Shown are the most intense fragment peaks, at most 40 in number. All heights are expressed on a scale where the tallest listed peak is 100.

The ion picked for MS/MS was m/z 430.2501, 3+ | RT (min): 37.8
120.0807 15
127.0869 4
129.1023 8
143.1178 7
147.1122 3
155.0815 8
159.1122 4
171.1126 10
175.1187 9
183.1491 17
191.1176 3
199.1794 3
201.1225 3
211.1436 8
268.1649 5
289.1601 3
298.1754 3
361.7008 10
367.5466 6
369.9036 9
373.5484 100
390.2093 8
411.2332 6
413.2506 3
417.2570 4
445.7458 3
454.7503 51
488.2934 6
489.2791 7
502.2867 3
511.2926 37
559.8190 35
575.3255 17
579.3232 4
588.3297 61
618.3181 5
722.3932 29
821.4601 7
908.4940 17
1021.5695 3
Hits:
  LGPLSVFSAKNR [0.99]
Modifications: none; Monoisotopic mass: 1287.7299 Da; Precursor error: -1.1 ppm; Matched intensity: 89%; Bonds covered: 11 of 11; Observed mass: 1287.728 Da
Peak identities:
y10+++	373.5484
y11++	588.3297
y8++	454.7503
y9++	511.2926
y10++	559.8190
y6	722.3932
internal PL-CO	183.1491
y8	908.4940
y5	575.3255
immonium F	120.0807
b2	171.1126
y6++	361.7008
y1	175.1187
internal PL	211.1436
internal GP	155.0815
y7	821.4601
a2	143.1178
y7++	411.2332
y4	488.2934
b3	268.1649
y3	417.2570
y11-H2O++	579.3232
internal GP-CO	127.0869
y9	1021.5695
internal LS	201.1225
y9-H2O++	502.2867
y8-H2O++	445.7458
y2	289.1601
internal PLS	298.1754

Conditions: Sample details: run type: standard. MS2 fragmentation method: HCD. These are synthetic peptides, not a digest.